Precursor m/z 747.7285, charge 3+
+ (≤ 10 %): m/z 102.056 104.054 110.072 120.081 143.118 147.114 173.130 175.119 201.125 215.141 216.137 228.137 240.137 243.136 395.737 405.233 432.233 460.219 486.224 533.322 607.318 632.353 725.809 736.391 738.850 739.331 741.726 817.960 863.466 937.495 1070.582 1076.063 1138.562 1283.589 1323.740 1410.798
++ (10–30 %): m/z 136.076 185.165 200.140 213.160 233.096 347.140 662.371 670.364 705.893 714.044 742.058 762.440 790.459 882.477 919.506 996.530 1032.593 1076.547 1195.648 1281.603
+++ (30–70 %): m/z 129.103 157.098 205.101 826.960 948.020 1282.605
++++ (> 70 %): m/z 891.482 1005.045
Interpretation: TMNLEELSKYIEKEKVMR - near certain, 99%
Monoisotopic mass: 2240.1545 Da
Precursor mass error: +4.1 ppm
Source protein: Phenylalanine--tRNA ligase alpha subunit (pheS, Q6LX56)
Residues: 21-38
Species: Methanococcus maripaludis
Order not fixed by the main ion series: V16-M17
Annotation:
102.06 → imm. E
104.05 → imm. M
136.08 → imm. Y
173.13 → internal LS-28
175.12 → y1
200.14 → internal NL-28
201.13 → internal LS
205.10 → a2
215.14 → internal LE-28
216.14 → internal SK
228.14 → internal NL
233.10 → b2
243.14 → internal LE
347.14 → b3
395.74 → y6^2+
405.23 → y3
460.22 → b4
486.22 → internal NLEE
533.32 → y4
632.35 → y15^3+
662.37 → y5
670.36 → y16^3+
705.89 → y11^2+
714.04 → y17^3+
741.73 → parent-18^3+
742.06 → parent-17^3+
762.44 → y12^2+
790.46 → y6
817.96 → y13-18^2+
826.96 → y13^2+
882.48 → y14-18^2+
891.48 → y14^2+
919.51 → y7
948.02 → y15^2+
996.53 → y16-17^2+
1005.05 → y16^2+
1032.59 → y8
1070.58 → y17^2+
1195.65 → y9
1323.74 → y10
1410.80 → y11

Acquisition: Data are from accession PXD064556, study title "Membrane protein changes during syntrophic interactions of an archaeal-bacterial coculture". Organisms in this study: Nitratidesulfovibrio vulgaris str. Hildenborough and Methanococcus maripaludis S2. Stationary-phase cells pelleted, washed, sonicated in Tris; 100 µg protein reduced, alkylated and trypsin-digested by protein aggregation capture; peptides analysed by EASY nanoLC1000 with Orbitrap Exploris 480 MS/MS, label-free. The sample: treatment: monoculture; material: whole cells; medium: CCMA medium, anaerobic, 37 °C; time: stationary phase. Proteins were cut into peptides with trypsin. Note that the data were acquired on Orbitrap Exploris 480 with HCD fragmentation.